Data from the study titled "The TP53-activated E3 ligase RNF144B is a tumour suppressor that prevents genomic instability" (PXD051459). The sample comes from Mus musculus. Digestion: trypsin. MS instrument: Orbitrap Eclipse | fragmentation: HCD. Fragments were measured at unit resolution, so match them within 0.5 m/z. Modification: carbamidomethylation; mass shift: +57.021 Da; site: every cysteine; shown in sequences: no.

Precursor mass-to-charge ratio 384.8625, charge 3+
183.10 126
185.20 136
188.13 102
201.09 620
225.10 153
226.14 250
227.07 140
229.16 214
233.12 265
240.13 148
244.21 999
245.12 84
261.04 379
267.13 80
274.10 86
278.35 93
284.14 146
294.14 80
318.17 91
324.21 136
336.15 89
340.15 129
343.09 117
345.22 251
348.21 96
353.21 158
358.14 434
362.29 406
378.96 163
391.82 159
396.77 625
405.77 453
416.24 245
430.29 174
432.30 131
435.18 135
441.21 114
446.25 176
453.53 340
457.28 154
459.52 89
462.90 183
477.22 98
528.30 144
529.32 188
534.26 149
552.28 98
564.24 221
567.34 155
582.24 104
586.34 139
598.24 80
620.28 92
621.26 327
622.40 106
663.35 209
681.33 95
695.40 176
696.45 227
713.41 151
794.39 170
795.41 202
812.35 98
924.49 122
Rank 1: PMEVEHSVPK (confident, 99%)
PTMs: none
Chemical formula: C50H81N13O16S
Calculated monoisotopic mass: 1151.5645 Da
Precursor error: +1.0 ppm
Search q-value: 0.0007
Organism: Mus musculus
Observed mass: 1151.566 Da
Fragment matches: 244.21 [y2+], 396.77 [b7-H2O++], 201.09 [a2+], 405.77 [b7++], 358.14 [b3+], 362.29 [b6++], 226.14 [y2-H2O+], 696.45 [y6+], 229.16 [b2+], 795.41 [y7+], 462.90 [y8++], 430.29 [y4+], 378.96 [prec-H2O+++], 567.34 [y5+], 457.28 [b4+], 284.14 [y5++], 528.30 [y9++], 586.34 [b5+], 340.15 [b3-H2O+], 924.49 [y8+]